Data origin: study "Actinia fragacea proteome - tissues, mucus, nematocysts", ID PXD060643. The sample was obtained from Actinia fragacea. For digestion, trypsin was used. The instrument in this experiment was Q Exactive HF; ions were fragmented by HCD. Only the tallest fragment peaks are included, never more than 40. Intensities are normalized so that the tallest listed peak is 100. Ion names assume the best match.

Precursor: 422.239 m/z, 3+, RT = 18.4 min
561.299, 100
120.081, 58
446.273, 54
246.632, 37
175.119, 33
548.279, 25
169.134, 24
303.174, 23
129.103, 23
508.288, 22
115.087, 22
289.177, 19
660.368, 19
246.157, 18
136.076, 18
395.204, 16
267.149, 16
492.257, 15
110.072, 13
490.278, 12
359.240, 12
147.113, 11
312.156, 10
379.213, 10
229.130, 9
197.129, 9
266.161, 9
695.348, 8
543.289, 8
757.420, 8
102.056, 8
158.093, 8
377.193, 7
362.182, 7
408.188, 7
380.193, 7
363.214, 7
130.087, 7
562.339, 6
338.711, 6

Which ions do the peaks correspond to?
102.06 imm. E; 110.07 imm. H; 158.09 y1-NH3; 169.13 int. PV-CO; 175.12 y1; 197.13 int. PV; 229.13 y2-NH3; 246.16 y2; 266.16 b2; 303.17 b5²⁺; 312.16 int. PVD; 359.24 y3; 362.18 int. HEI-H2O; 377.19 b3-H2O; 379.21 y7²⁺; 380.19 int. HEI; 395.20 b3; 446.27 y4; 490.28 b4-H2O; 508.29 b4; 543.29 y5-H2O; 561.30 y5; 660.37 y6; 757.42 y7

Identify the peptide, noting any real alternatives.
#1 KHEIPVDSLAR - 99%

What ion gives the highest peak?
Ion y5 is the peak at m/z 561.299: the last 5 residues (DSLAR), charge 1+.

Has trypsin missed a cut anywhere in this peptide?
1 altogether: after K1.

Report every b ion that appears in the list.
b2, b3, b4 and b5.